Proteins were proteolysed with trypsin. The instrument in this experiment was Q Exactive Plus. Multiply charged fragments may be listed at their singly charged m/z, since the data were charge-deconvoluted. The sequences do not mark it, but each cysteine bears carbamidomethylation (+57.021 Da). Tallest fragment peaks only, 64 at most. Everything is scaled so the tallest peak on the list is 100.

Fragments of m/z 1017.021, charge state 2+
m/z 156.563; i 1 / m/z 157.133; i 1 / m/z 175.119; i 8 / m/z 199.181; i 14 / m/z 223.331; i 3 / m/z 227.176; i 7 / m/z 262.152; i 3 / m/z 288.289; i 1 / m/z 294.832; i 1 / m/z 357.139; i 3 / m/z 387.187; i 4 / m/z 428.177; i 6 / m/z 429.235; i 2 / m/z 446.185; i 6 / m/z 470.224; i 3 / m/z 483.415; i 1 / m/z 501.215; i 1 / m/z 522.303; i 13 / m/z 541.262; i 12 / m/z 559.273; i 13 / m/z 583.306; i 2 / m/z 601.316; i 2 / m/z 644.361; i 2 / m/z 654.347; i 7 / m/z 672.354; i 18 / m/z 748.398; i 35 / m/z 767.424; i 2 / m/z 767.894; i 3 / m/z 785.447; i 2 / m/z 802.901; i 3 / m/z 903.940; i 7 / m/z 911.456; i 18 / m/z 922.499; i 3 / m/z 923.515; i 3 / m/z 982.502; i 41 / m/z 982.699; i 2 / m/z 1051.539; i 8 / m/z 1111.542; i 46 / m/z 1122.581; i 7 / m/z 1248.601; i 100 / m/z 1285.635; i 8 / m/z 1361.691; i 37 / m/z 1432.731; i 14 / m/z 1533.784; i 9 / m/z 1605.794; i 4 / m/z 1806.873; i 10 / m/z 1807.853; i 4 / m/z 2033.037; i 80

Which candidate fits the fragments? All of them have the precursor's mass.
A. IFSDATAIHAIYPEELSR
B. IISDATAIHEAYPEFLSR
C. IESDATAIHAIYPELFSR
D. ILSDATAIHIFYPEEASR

B: IISDATAIHEAYPEFLSR.

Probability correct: 99%
Matched peaks:
y(1) +R	175.119
y(2) +S	262.152
y(4) +FL	522.303
y(6) +PE	748.398
y(7) +Y	911.456
y(8) +A	982.502
y(9) +E	1111.542
y(10) +H	1248.601
y(11) +I	1361.691
y(12) +A	1432.731
y(13) +T	1533.784
y(14)^2 +A	802.901
y(16) +SD	1806.873
y(16)^2	903.940
b(2) +II	227.176
b(4) +SD	429.235
b(6) +AT	601.316
b(7) +A	672.354
b(8) +I	785.447
b(9) +H	922.499
b(10) +E	1051.539
b(11) +A	1122.581
b(12) +Y	1285.635
b(6)-18	583.306
b(7)-18	654.347
b(8)-18	767.424
a(2)	199.181
a(7)	644.361
parent	2033.037
int ISDA	387.187